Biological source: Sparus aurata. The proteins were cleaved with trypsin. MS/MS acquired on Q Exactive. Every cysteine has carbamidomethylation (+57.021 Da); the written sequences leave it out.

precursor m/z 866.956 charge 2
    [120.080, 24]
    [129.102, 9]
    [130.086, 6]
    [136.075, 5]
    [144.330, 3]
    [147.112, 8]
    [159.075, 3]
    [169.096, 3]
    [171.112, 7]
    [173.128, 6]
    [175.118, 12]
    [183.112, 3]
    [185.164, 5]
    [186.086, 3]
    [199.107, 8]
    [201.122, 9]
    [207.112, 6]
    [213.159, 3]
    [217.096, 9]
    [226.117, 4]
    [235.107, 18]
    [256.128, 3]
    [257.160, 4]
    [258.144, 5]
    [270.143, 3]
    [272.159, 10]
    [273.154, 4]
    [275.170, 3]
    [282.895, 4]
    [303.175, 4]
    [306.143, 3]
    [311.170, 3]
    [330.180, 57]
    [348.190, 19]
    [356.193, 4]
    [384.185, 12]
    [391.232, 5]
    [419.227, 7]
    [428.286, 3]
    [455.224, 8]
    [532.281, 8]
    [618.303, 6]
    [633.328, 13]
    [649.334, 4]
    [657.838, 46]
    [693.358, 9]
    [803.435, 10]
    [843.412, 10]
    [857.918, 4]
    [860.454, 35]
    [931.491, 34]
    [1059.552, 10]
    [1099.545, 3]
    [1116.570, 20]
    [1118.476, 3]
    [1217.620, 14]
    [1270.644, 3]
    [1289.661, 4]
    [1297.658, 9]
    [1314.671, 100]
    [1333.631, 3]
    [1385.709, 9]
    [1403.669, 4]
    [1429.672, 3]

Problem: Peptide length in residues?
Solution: Number of residues: 17.

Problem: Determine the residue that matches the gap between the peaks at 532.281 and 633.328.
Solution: The spacing comes out at 101.047. That corresponds to threonine (T), residue mass 101.048.

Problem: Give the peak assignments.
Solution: 175.118 -> y1, 303.175 -> y2, 532.281 -> y4, 633.328 -> y5, 803.435 -> y7, 860.454 -> y8, 931.491 -> y9, 1059.552 -> y10, 1116.570 -> y11, 1217.620 -> y12, 1314.671 -> y13, 657.838 -> y13²⁺, 1385.709 -> y14, 693.358 -> y14²⁺, 235.107 -> b2, 348.190 -> b3, 419.227 -> b4, 1099.545 -> y11-NH3, 217.096 -> b2-H2O, 330.180 -> b3-H2O, 207.112 -> a2, 391.232 -> a4, 159.075 -> int(TG), 169.096 -> int(AP), 171.112 -> int(GL), 173.128 -> int(SL-CO), 183.112 -> int(SL-H2O), 186.086 -> int(GQ), 199.107 -> int(PT), 201.122 -> int(SL), 256.128 -> int(PTG), 270.143 -> int(APT), 272.159 -> int(SLA), 384.185 -> int(PTGQ), 455.224 -> int(PTGQA), 120.080 -> imm F

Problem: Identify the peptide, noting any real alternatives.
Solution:
#1 FSLAPTGQAGGLTTQQR: 99%

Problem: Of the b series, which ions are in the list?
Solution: b2, b3 and b4.

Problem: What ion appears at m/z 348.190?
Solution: Peak at m/z 348.190, assigned b3: the first 3 residues (FSL), charge 1+.

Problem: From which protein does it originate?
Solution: Dual E2 ubiquitin-conjugating enzyme/E3 ubiquitin-protein ligase BIRC6 (BIRC6, A0A671VE82), residues 3834 to 3850.

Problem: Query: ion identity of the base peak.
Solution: The peak at m/z 1314.671 is assigned to y13, which represents the last 13 residues (PTGQAGGLTTQQR), charge 1+.